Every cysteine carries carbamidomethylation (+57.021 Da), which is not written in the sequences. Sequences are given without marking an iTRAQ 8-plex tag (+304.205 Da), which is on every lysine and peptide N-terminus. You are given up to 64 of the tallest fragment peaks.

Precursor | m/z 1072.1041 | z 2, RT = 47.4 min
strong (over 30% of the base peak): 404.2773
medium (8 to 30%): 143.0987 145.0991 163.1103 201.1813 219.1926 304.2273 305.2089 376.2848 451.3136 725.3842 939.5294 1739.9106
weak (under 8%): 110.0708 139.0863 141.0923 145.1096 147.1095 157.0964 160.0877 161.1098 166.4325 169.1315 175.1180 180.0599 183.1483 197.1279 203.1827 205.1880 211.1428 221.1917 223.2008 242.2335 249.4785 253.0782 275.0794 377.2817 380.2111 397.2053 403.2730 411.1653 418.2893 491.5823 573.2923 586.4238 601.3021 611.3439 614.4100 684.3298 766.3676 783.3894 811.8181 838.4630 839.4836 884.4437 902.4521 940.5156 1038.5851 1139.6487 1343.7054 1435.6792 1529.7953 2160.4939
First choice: VPIGEGFTVTLNCK
ID confidence: firm
PTMs: only the fixed ones
Theoretical neutral mass: 2142.1968 Da
Share of listed intensity explained: 54%
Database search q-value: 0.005
Species: Penaeus vannamei
Order not shown by the fragments: P2-I3, G4-E5, G6-F7
Identified fragments:
183.1483  internal-PI-CO
211.1428  internal-PI
275.0794  internal-NC
305.2089  tag ion
376.2848  a1
397.2053  internal-PIGE
404.2773  b1
451.3136  y1
586.4238  a3
611.3439  y2
614.4100  b3
725.3842  y3
838.4630  y4
839.4836  b6-H2O
939.5294  y5
1038.5851  y6
1139.6487  y7
1343.7054  y9
1529.7953  y11
1739.9106  y13

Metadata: The material is from Penaeus vannamei. Sample details: material: hepatopancreas; treatment: white spot syndrome virus infection; time: 12 h post infection. Digestion protease: trypsin. The spectra were recorded on Q Exactive HF.